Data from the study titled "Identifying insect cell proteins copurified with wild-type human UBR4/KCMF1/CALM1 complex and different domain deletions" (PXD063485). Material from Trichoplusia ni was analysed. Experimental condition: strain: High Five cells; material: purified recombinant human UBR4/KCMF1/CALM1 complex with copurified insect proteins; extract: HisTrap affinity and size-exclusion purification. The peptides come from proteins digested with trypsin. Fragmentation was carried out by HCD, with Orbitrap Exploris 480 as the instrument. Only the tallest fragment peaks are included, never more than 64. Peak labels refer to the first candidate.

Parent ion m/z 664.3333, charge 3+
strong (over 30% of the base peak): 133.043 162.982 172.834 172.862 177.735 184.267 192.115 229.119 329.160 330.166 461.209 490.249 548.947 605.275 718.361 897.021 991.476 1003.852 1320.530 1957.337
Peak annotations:
490.249	y4
605.275	y5
718.361	y6
991.476	y8
229.119	b2
330.166	b3
461.209	b4
133.043	imm C(cam)
Putative IDs:
  IDTMIVQAQC(cam)LLDDLDK - 90%
Formula: C84H143N21O30S2
Theoretical neutral mass: 1989.9751 Da
Precursor error: +1.5 ppm
Explained intensity: 49%
Bond coverage: 7 of 16
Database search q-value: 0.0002
Protein: Nucleolar protein 58 (LOC113501219, A0A7E5WD37)
Protein positions: 159-175
Residues whose order the peaks leave open: I1-D2, I5-Q9, C10-L11, D14-K17